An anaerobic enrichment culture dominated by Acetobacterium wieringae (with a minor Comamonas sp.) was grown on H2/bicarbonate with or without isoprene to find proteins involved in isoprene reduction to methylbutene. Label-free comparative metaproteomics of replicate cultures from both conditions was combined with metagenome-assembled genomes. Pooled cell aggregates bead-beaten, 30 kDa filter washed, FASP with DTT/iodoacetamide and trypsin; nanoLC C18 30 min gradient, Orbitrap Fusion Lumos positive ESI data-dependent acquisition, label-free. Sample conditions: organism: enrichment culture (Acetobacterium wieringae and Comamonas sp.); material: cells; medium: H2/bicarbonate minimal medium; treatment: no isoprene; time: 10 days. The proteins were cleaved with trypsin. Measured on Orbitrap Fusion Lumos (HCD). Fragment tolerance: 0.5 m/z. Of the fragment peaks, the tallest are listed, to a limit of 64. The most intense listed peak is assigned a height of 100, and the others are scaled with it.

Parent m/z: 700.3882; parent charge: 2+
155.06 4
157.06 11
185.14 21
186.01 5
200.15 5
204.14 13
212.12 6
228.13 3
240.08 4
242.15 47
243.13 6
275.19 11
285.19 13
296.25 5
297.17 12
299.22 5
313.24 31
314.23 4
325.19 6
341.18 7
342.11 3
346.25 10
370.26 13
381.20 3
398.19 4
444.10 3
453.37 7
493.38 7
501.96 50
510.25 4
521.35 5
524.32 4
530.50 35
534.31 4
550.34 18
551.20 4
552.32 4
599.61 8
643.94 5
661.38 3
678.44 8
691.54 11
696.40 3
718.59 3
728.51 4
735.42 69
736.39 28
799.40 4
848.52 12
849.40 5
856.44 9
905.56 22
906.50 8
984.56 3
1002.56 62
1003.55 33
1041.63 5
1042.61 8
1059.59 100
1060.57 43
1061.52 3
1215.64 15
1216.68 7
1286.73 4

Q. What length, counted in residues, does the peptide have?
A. Residues: 16.

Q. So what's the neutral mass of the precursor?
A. Take the m/z, subtract 1.00728, multiply what remains by 2, and you get 1398.762 Da.

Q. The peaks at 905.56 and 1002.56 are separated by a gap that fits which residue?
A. The two peaks differ by 97.00; this matches proline (P), residue mass 97.05.

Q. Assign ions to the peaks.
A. y12 at 1059.59, y8 at 735.42, y11 at 1002.56, y11^2+ at 501.96, b3 at 242.15, y12 isotope at 1060.57, y12^2+ at 530.50, y11 isotope at 1003.55, a4 at 313.24, y8 isotope at 736.39, y10 at 905.56, b2 at 185.14, y6 at 550.34, y14 at 1215.64, a5 at 370.26, y2 at 204.14, y9 at 848.52, precursor-18^2+ at 691.54, a2 at 157.06, y3 at 275.19, y4 at 346.25, y7 at 678.44, y10 isotope at 906.50, y12-17 at 1042.61, y5 at 493.38, b4 at 341.18, y10^2+ at 453.37, y14 isotope at 1216.68, y15^2+ at 643.94, y12-18 at 1041.63, y9 isotope at 849.40, b7 at 552.32, y15 at 1286.73, y6 isotope at 551.20, b5 at 398.19, b7-18 at 534.31, a7 at 524.32, y7-17 at 661.38, y11-18 at 984.56, b5-17 at 381.20

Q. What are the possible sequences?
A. IAGVGPGIGQGFAAGK
Posterior probability: 99%

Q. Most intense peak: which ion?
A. The identity of the m/z 1059.59 peak is y12: the last 12 residues (GPGIGQGFAAGK), charge 1+.

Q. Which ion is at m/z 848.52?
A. m/z 848.52: y9, the last 9 residues (IGQGFAAGK), charge 1+.

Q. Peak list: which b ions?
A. b2, b3, b4, b5 and b7.

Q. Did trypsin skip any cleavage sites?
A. No missed cleavages.